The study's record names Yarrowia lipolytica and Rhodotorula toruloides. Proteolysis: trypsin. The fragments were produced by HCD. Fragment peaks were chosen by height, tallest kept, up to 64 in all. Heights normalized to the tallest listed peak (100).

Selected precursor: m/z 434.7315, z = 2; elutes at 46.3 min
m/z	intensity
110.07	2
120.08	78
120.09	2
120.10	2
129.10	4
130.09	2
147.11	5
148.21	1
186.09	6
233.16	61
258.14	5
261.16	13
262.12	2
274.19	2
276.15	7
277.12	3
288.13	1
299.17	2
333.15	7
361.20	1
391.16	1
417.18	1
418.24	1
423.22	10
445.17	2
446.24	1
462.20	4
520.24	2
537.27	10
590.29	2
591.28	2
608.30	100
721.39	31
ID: FLANFEK
Confidence in the match: almost certain
PTMs: none | Precursor mass error: -0.7 ppm | Precursor neutral mass: 867.448 Da | Stretches of unproven order: none
Assignments: 120.08 [imm F], 129.10 [y1-H2O], 130.09 [y1-NH3], 147.11 [y1], 186.09 [int. AN], 233.16 [a2], 258.14 [y2-H2O], 261.16 [b2], 262.12 [int. NF], 276.15 [y2], 277.12 [int. FE], 299.17 [int. LAN], 333.15 [int. ANF], 361.20 [y6++], 391.16 [int. NFE], 418.24 [a4], 423.22 [y3], 446.24 [b4], 462.20 [int. ANFE], 520.24 [y4-NH3], 537.27 [y4], 590.29 [y5-H2O], 591.28 [y5-NH3], 608.30 [y5], 721.39 [y6]